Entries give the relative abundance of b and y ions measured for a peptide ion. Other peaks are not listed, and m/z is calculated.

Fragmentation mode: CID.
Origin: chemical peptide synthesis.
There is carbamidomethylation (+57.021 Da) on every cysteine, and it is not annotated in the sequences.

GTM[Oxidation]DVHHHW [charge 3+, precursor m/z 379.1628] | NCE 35
mass=489.2060; intensity=1.00; id=y7^2
mass=358.1748; intensity=0.88; id=y5^2
mass=466.1956; intensity=0.14; id=b8^2
mass=159.0764; intensity=0.13; id=b2
mass=421.1388; intensity=0.09; id=b4
mass=415.6883; intensity=0.08; id=y6^2
mass=205.0972; intensity=0.05; id=y1
mass=479.2150; intensity=0.03; id=y3
mass=342.1561; intensity=0.02; id=y2
mass=240.1111; intensity=0.02; id=y3^2
mass=308.6406; intensity=0.02; id=y4^2
mass=306.1118; intensity=0.01; id=b3
mass=539.7298; intensity=0.01; id=y8^2
mass=329.1367; intensity=0.01; id=b6^2
mass=397.6661; intensity=0.01; id=b7^2
mass=616.2739; intensity=0.01; id=y4
mass=715.3423; intensity=0.01; id=y5
mass=794.3250; intensity=0.01; id=b7
mass=520.2072; intensity=0.01; id=b5
mass=657.2661; intensity=0.01; id=b6
mass=171.5817; intensity=0.01; id=y2^2
mass=830.3693; intensity=0.01; id=y6

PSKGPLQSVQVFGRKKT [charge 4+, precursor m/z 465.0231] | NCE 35
mass=587.3441; intensity=1.00; id=y16^3
mass=575.3406; intensity=0.54; id=y10^2
mass=580.0089; intensity=0.53; id=b16^3
mass=580.3453; intensity=0.53; id=b6
mass=772.9490; intensity=0.27; id=y14^2
mass=558.3334; intensity=0.24; id=y15^3
mass=482.2903; intensity=0.18; id=y8^2
mass=639.3699; intensity=0.18; id=y11^2
mass=531.8246; intensity=0.17; id=y9^2
mass=532.3566; intensity=0.17; id=y4
mass=515.6351; intensity=0.16; id=y14^3
mass=589.3780; intensity=0.13; id=y5
mass=290.6763; intensity=0.13; id=b6^2
mass=537.3106; intensity=0.13; id=b15^3
mass=736.4464; intensity=0.13; id=y6
mass=447.7558; intensity=0.10; id=b9^2
mass=354.7056; intensity=0.08; id=b7^2
mass=354.8855; intensity=0.08; id=y9^3
mass=368.7269; intensity=0.07; id=y6^2
mass=418.2610; intensity=0.07; id=y7^2
mass=494.6123; intensity=0.06; id=b14^3
mass=511.7851; intensity=0.06; id=b10^2
mass=561.3193; intensity=0.05; id=b11^2
mass=426.5823; intensity=0.05; id=y11^3
mass=398.2216; intensity=0.04; id=b8^2
mass=835.5148; intensity=0.04; id=y7
mass=708.4039; intensity=0.04; id=b7
mass=248.1605; intensity=0.04; id=y2
mass=695.9119; intensity=0.04; id=y12^2
mass=744.4383; intensity=0.03; id=y13^2
mass=313.1870; intensity=0.03; id=b3
mass=383.8961; intensity=0.03; id=y10^3
mass=185.0921; intensity=0.02; id=b2
mass=370.2085; intensity=0.02; id=b4
mass=157.0972; intensity=0.02; id=b3^2
mass=295.1927; intensity=0.02; id=y5^2
mass=376.2554; intensity=0.02; id=y3
mass=805.4623; intensity=0.01; id=b15^2
mass=795.4359; intensity=0.01; id=b8
mass=496.6279; intensity=0.01; id=y13^3
mass=234.1343; intensity=0.01; id=b5^2
mass=963.5734; intensity=0.01; id=y8
mass=634.8535; intensity=0.01; id=b12^2
mass=894.5043; intensity=0.01; id=b9
mass=197.1309; intensity=0.01; id=y5^3
mass=321.8627; intensity=0.01; id=y8^3
mass=663.3643; intensity=0.01; id=b13^2
mass=279.1765; intensity=0.01; id=y7^3
mass=1022.5629; intensity=0.01; id=b10
mass=1149.6738; intensity=0.01; id=y10
mass=246.1537; intensity=0.01; id=y6^3
mass=467.2613; intensity=0.01; id=b5
mass=1062.6418; intensity=0.01; id=y9
mass=178.1237; intensity=0.01; id=y4^3
mass=880.5125; intensity=0.01; id=y16^2

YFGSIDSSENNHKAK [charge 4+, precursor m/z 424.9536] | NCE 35
mass=507.7518; intensity=1.00; id=y9^2
mass=565.2653; intensity=0.53; id=y10^2
mass=377.1793; intensity=0.34; id=y10^3
mass=462.8918; intensity=0.32; id=y13^3
mass=338.8369; intensity=0.31; id=y9^3
mass=311.1390; intensity=0.27; id=b2
mass=464.2358; intensity=0.24; id=y8^2
mass=455.1925; intensity=0.19; id=b4
mass=568.2766; intensity=0.16; id=b5
mass=683.3035; intensity=0.11; id=b6
mass=517.5672; intensity=0.10; id=b14^3
mass=356.1985; intensity=0.07; id=y6^2
mass=309.8263; intensity=0.06; id=y8^3
mass=511.9146; intensity=0.04; id=y14^3
mass=665.3233; intensity=0.03; id=y12^2
mass=414.8740; intensity=0.03; id=y11^3
mass=368.1605; intensity=0.03; id=b3
mass=346.2449; intensity=0.03; id=y3
mass=621.8073; intensity=0.03; id=y11^2
mass=147.1128; intensity=0.02; id=y1
mass=280.8156; intensity=0.02; id=y7^3
mass=483.3038; intensity=0.02; id=y4
mass=597.3467; intensity=0.02; id=y5
mass=299.1770; intensity=0.01; id=y5^2
mass=770.3356; intensity=0.01; id=b7
mass=242.1555; intensity=0.01; id=y4^2
mass=420.7198; intensity=0.01; id=y7^2
mass=711.3896; intensity=0.01; id=y6
mass=218.1499; intensity=0.01; id=y2
mass=676.2811; intensity=0.01; id=b12^2
mass=740.3286; intensity=0.01; id=b13^2
mass=986.4102; intensity=0.01; id=b9
mass=161.7728; intensity=0.01; id=y4^3

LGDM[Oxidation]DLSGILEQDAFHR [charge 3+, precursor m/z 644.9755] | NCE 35
mass=910.4176; intensity=1.00; id=y16^2
mass=750.8757; intensity=0.48; id=y13^2
mass=881.9069; intensity=0.42; id=y15^2
mass=824.3934; intensity=0.30; id=y14^2
mass=693.3622; intensity=0.29; id=y12^2
mass=636.8202; intensity=0.25; id=y11^2
mass=530.2834; intensity=0.21; id=y4
mass=902.4115; intensity=0.21; id=y7
mass=918.4237; intensity=0.21; id=b9
mass=773.3689; intensity=0.21; id=y6
mass=593.3042; intensity=0.16; id=y10^2
mass=459.2463; intensity=0.12; id=y3
mass=508.2514; intensity=0.11; id=y8^2
mass=805.3397; intensity=0.10; id=b8
mass=1015.4955; intensity=0.10; id=y8
mass=548.2021; intensity=0.08; id=b5
mass=312.1779; intensity=0.07; id=y2
mass=748.3182; intensity=0.05; id=b7
mass=286.1397; intensity=0.05; id=b3
mass=1031.5078; intensity=0.04; id=b10
mass=879.9038; intensity=0.04; id=b16^2
mass=433.1751; intensity=0.04; id=b4
mass=661.2861; intensity=0.04; id=b6
mass=387.1881; intensity=0.03; id=y6^2
mass=451.7094; intensity=0.03; id=y7^2
mass=1160.5504; intensity=0.03; id=b11
mass=265.6453; intensity=0.03; id=y4^2
mass=1272.6332; intensity=0.02; id=y11
mass=1185.6011; intensity=0.01; id=y10
mass=323.1588; intensity=0.01; id=y5^2
mass=1403.6359; intensity=0.01; id=b13
mass=1474.6730; intensity=0.01; id=b14
mass=1128.5796; intensity=0.01; id=y9
mass=230.1268; intensity=0.01; id=y3^2
mass=1288.6089; intensity=0.01; id=b12
mass=1621.7415; intensity=0.01; id=b15
mass=1385.7172; intensity=0.01; id=y12
mass=1647.7795; intensity=0.01; id=y14
mass=1500.7441; intensity=0.01; id=y13
mass=645.3104; intensity=0.01; id=y5

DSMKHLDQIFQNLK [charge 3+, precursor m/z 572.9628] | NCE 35
mass=649.3668; intensity=1.00; id=y5
mass=534.7607; intensity=0.68; id=b9^2
mass=414.1895; intensity=0.49; id=b7^2
mass=762.4509; intensity=0.33; id=y6
mass=757.9110; intensity=0.24; id=y12^2
mass=478.2187; intensity=0.21; id=b8^2
mass=890.5094; intensity=0.19; id=y7
mass=692.3908; intensity=0.17; id=y11^2
mass=502.2984; intensity=0.16; id=y4
mass=628.3433; intensity=0.13; id=y10^2
mass=712.3447; intensity=0.13; id=b6
mass=827.3716; intensity=0.11; id=b7
mass=503.2718; intensity=0.10; id=y8^2
mass=729.3457; intensity=0.08; id=b12^2
mass=599.2606; intensity=0.07; id=b5
mass=356.6760; intensity=0.07; id=b6^2
mass=608.2950; intensity=0.06; id=b10^2
mass=1005.5364; intensity=0.06; id=y8
mass=785.8878; intensity=0.06; id=b13^2
mass=374.2398; intensity=0.06; id=y3
mass=325.1870; intensity=0.05; id=y5^2
mass=559.8138; intensity=0.05; id=y9^2
mass=955.4302; intensity=0.05; id=b8
mass=672.3243; intensity=0.05; id=b11^2
mass=445.7584; intensity=0.05; id=y7^2
mass=260.1969; intensity=0.03; id=y2
mass=203.0663; intensity=0.02; id=b2
mass=381.7291; intensity=0.02; id=y6^2
mass=1068.5143; intensity=0.02; id=b9
mass=801.4271; intensity=0.02; id=y13^2
mass=300.1339; intensity=0.01; id=b5^2
mass=462.2017; intensity=0.01; id=b4
mass=334.1067; intensity=0.01; id=b3
mass=251.6528; intensity=0.01; id=y4^2
mass=1118.6205; intensity=0.01; id=y9
mass=1255.6793; intensity=0.01; id=y10
mass=1215.5826; intensity=0.01; id=b10
mass=187.6235; intensity=0.01; id=y3^2

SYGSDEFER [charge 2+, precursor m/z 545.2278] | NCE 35
mass=839.3530; intensity=1.00; id=y7
mass=251.1026; intensity=0.23; id=b2
mass=695.2995; intensity=0.10; id=y5
mass=782.3315; intensity=0.09; id=y6
mass=501.7118; intensity=0.07; id=y8^2
mass=451.2299; intensity=0.06; id=y3
mass=580.2725; intensity=0.06; id=y4
mass=308.1241; intensity=0.04; id=b3
mass=510.1831; intensity=0.04; id=b5
mass=395.1561; intensity=0.03; id=b4
mass=304.1616; intensity=0.03; id=y2
mass=915.3367; intensity=0.02; id=b8
mass=420.1801; intensity=0.02; id=y7^2
mass=175.1190; intensity=0.01; id=y1
mass=639.2256; intensity=0.01; id=b6
mass=786.2941; intensity=0.01; id=b7
mass=1002.4163; intensity=0.01; id=y8
mass=391.6694; intensity=0.01; id=y6^2
mass=348.1534; intensity=0.01; id=y5^2

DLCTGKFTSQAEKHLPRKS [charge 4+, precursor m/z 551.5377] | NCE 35
mass=605.6672; intensity=1.00; id=y16^3
mass=691.3810; intensity=0.52; id=y12^2
mass=533.3118; intensity=0.29; id=y9^2
mass=571.9847; intensity=0.24; id=y15^3
mass=487.2987; intensity=0.23; id=y4
mass=461.2564; intensity=0.23; id=y12^3
mass=640.8571; intensity=0.21; id=y11^2
mass=764.9152; intensity=0.16; id=y13^2
mass=489.5696; intensity=0.11; id=b13^3
mass=229.1183; intensity=0.11; id=b2
mass=433.2720; intensity=0.10; id=y7^2
mass=597.3411; intensity=0.09; id=y10^2
mass=696.7054; intensity=0.08; id=y18^3
mass=700.0336; intensity=0.08; id=b18^3
mass=572.9506; intensity=0.08; id=b15^3
mass=389.1489; intensity=0.08; id=b3
mass=510.2792; intensity=0.07; id=y13^3
mass=669.8033; intensity=0.07; id=b12^2
mass=822.3815; intensity=0.06; id=b7
mass=497.7932; intensity=0.06; id=y8^2
mass=369.2245; intensity=0.06; id=y6^2
mass=427.5739; intensity=0.06; id=y11^3
mass=411.6944; intensity=0.05; id=b7^2
mass=535.2560; intensity=0.05; id=b14^3
mass=737.4417; intensity=0.05; id=y6
mass=505.7342; intensity=0.04; id=b9^2
mass=802.3803; intensity=0.04; id=b14^2
mass=462.2182; intensity=0.04; id=b8^2
mass=600.3828; intensity=0.04; id=y5
mass=675.3130; intensity=0.03; id=b6
mass=857.4734; intensity=0.03; id=y15^2
mass=398.5632; intensity=0.03; id=y10^3
mass=244.1530; intensity=0.02; id=y4^2
mass=300.6950; intensity=0.02; id=y5^2
mass=390.2459; intensity=0.02; id=y3
mass=569.7635; intensity=0.02; id=b10^2
mass=657.3353; intensity=0.01; id=b17^3
mass=828.9626; intensity=0.01; id=y14^2
mass=923.4291; intensity=0.01; id=b8
mass=234.1448; intensity=0.01; id=y2
mass=733.8508; intensity=0.01; id=b13^2
mass=338.1602; intensity=0.01; id=b6^2
mass=858.9223; intensity=0.01; id=b15^2
mass=289.1837; intensity=0.01; id=y7^3
mass=355.8770; intensity=0.01; id=y9^3
mass=865.5366; intensity=0.01; id=y7
mass=332.1979; intensity=0.01; id=y8^3
mass=1138.5198; intensity=0.01; id=b10
mass=1010.4612; intensity=0.01; id=b9
mass=988.0125; intensity=0.01; id=y17^2
mass=1044.5546; intensity=0.01; id=y18^2
mass=994.5792; intensity=0.01; id=y8
mass=1466.6945; intensity=0.01; id=b13
mass=1209.5569; intensity=0.01; id=b11
mass=1338.5995; intensity=0.01; id=b12

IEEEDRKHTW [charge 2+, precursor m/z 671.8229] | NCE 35
mass=900.4421; intensity=1.00; id=b7
mass=569.7780; intensity=0.51; id=b9^2
mass=550.7596; intensity=0.38; id=y8^2
mass=727.3998; intensity=0.35; id=y5
mass=443.2037; intensity=0.29; id=y3
mass=616.2460; intensity=0.25; id=b5
mass=306.1448; intensity=0.23; id=y2
mass=1037.5011; intensity=0.23; id=b8
mass=615.2809; intensity=0.14; id=y9^2
mass=243.1339; intensity=0.10; id=b2
mass=842.4268; intensity=0.10; id=y6
mass=519.2542; intensity=0.09; id=b8^2
mass=1100.5120; intensity=0.09; id=y8
mass=772.3472; intensity=0.06; id=b6
mass=971.4694; intensity=0.05; id=y7
mass=571.2987; intensity=0.05; id=y4
mass=486.2383; intensity=0.05; id=y7^2
mass=372.1765; intensity=0.04; id=b3
mass=501.2191; intensity=0.03; id=b4
mass=421.7170; intensity=0.03; id=y6^2
mass=205.0972; intensity=0.02; id=y1
mass=1229.5546; intensity=0.01; id=y9
mass=364.2036; intensity=0.01; id=y5^2
mass=1138.5487; intensity=0.01; id=b9

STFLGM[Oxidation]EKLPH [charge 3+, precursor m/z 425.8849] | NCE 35
mass=544.2839; intensity=1.00; id=y9^2
mass=470.7497; intensity=0.18; id=y8^2
mass=414.2076; intensity=0.18; id=y7^2
mass=189.0870; intensity=0.12; id=b2
mass=449.2395; intensity=0.03; id=b4
mass=336.1554; intensity=0.03; id=b3
mass=594.8077; intensity=0.02; id=y10^2
mass=512.2626; intensity=0.02; id=b9^2
mass=560.7890; intensity=0.02; id=b10^2
mass=385.6969; intensity=0.01; id=y6^2
mass=156.0768; intensity=0.01; id=y1
mass=253.1295; intensity=0.01; id=y2
mass=494.3085; intensity=0.01; id=y4
mass=366.2136; intensity=0.01; id=y3
mass=312.1792; intensity=0.01; id=y5^2
mass=623.3511; intensity=0.01; id=y5
mass=247.6579; intensity=0.01; id=y4^2
mass=827.4080; intensity=0.01; id=y7
mass=506.2609; intensity=0.01; id=b5
mass=653.2963; intensity=0.01; id=b6
mass=455.7206; intensity=0.01; id=b8^2
mass=770.3865; intensity=0.01; id=y6
mass=127.0684; intensity=0.01; id=y2^2
mass=910.4339; intensity=0.01; id=b8
mass=940.4921; intensity=0.01; id=y8
mass=782.3389; intensity=0.01; id=b7

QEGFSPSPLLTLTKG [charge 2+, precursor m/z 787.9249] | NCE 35
mass=1026.6194; intensity=1.00; id=y10
mass=1113.6514; intensity=0.52; id=y11
mass=842.5346; intensity=0.25; id=y8
mass=519.3137; intensity=0.24; id=y5
mass=549.2303; intensity=0.15; id=b5
mass=418.2660; intensity=0.14; id=y4
mass=557.3293; intensity=0.13; id=y11^2
mass=1317.7413; intensity=0.13; id=y13
mass=733.3151; intensity=0.13; id=b7
mass=632.3978; intensity=0.11; id=y6
mass=462.1983; intensity=0.09; id=b4
mass=723.8956; intensity=0.09; id=y14^2
mass=1056.5360; intensity=0.09; id=b10
mass=929.5666; intensity=0.08; id=y9
mass=659.3743; intensity=0.07; id=y13^2
mass=1371.7155; intensity=0.06; id=b13
mass=1157.5837; intensity=0.06; id=b11
mass=646.2831; intensity=0.05; id=b6
mass=1260.7198; intensity=0.05; id=y12
mass=750.4089; intensity=0.05; id=b14^2
mass=305.1819; intensity=0.05; id=y3
mass=943.4520; intensity=0.04; id=b9
mass=1270.6677; intensity=0.04; id=b12
mass=315.1299; intensity=0.03; id=b3
mass=258.1085; intensity=0.03; id=b2
mass=373.2445; intensity=0.01; id=y7^2
mass=830.3679; intensity=0.01; id=b8
mass=465.2870; intensity=0.01; id=y9^2
mass=1446.7838; intensity=0.01; id=y14

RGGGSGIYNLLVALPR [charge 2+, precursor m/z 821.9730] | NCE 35
mass=1371.7743; intensity=1.00; id=b14
mass=1486.8376; intensity=0.79; id=y15
mass=1372.7947; intensity=0.78; id=y13
mass=488.2540; intensity=0.75; id=b10^2
mass=1258.6902; intensity=0.67; id=b13
mass=975.5007; intensity=0.56; id=b10
mass=544.7960; intensity=0.55; id=b11^2
mass=1088.5847; intensity=0.47; id=b11
mass=1058.6357; intensity=0.41; id=y9
mass=1187.6531; intensity=0.40; id=b12
mass=862.4166; intensity=0.38; id=b9
mass=585.3104; intensity=0.33; id=b7
mass=594.3302; intensity=0.24; id=b12^2
mass=456.2929; intensity=0.23; id=y4
mass=781.5294; intensity=0.22; id=y7
mass=272.1717; intensity=0.21; id=y2
mass=668.4454; intensity=0.20; id=y6
mass=748.3737; intensity=0.20; id=b8
mass=1468.8270; intensity=0.19; id=b15
mass=1429.8162; intensity=0.19; id=y14
mass=1171.7197; intensity=0.19; id=y10
mass=1228.7412; intensity=0.18; id=y11
mass=555.3613; intensity=0.17; id=y5
mass=895.5724; intensity=0.17; id=y8
mass=586.3635; intensity=0.15; id=y10^2
mass=629.8488; intensity=0.14; id=b13^2
mass=385.2558; intensity=0.13; id=y3
mass=431.7119; intensity=0.09; id=b9^2
mass=686.3908; intensity=0.07; id=b14^2
mass=715.4117; intensity=0.06; id=y14^2
mass=415.2048; intensity=0.06; id=b5
mass=472.2263; intensity=0.06; id=b6
mass=1315.7732; intensity=0.06; id=y12
mass=743.9225; intensity=0.05; id=y15^2
mass=614.8743; intensity=0.05; id=y11^2
mass=734.9172; intensity=0.04; id=b15^2
mass=658.3903; intensity=0.03; id=y12^2
mass=328.1728; intensity=0.02; id=b4
mass=271.1513; intensity=0.01; id=b3
mass=448.2898; intensity=0.01; id=y8^2

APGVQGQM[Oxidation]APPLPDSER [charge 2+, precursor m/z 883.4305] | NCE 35
mass=910.4629; intensity=1.00; id=y8
mass=603.2733; intensity=0.66; id=y5
mass=1163.5878; intensity=0.37; id=b12
mass=856.3982; intensity=0.34; id=b9
mass=981.5000; intensity=0.18; id=y9
mass=1313.6155; intensity=0.16; id=y12
mass=391.1936; intensity=0.13; id=y3
mass=813.4101; intensity=0.09; id=y7
mass=1128.5354; intensity=0.09; id=y10
mass=785.3610; intensity=0.07; id=b8
mass=1375.6675; intensity=0.06; id=b14
mass=721.3406; intensity=0.05; id=y13^2
mass=1441.6740; intensity=0.05; id=y13
mass=799.3856; intensity=0.05; id=y15^2
mass=453.2456; intensity=0.04; id=b5
mass=638.3256; intensity=0.03; id=b7
mass=1591.7421; intensity=0.03; id=b16
mass=953.4509; intensity=0.03; id=b10
mass=1256.5940; intensity=0.02; id=y11
mass=716.3574; intensity=0.02; id=y6
mass=1597.7639; intensity=0.02; id=y15
mass=325.1870; intensity=0.01; id=b4
mass=506.2205; intensity=0.01; id=y4
mass=770.8749; intensity=0.01; id=y14^2
mass=510.2671; intensity=0.01; id=b6
mass=657.3113; intensity=0.01; id=y12^2
mass=1050.5037; intensity=0.01; id=b11
mass=1260.6405; intensity=0.01; id=b13
mass=304.1616; intensity=0.01; id=y2
mass=1462.6995; intensity=0.01; id=b15
mass=1540.7424; intensity=0.01; id=y14
mass=491.2536; intensity=0.01; id=y9^2
mass=628.8006; intensity=0.01; id=y11^2
mass=564.7713; intensity=0.01; id=y10^2
mass=1694.8167; intensity=0.01; id=y16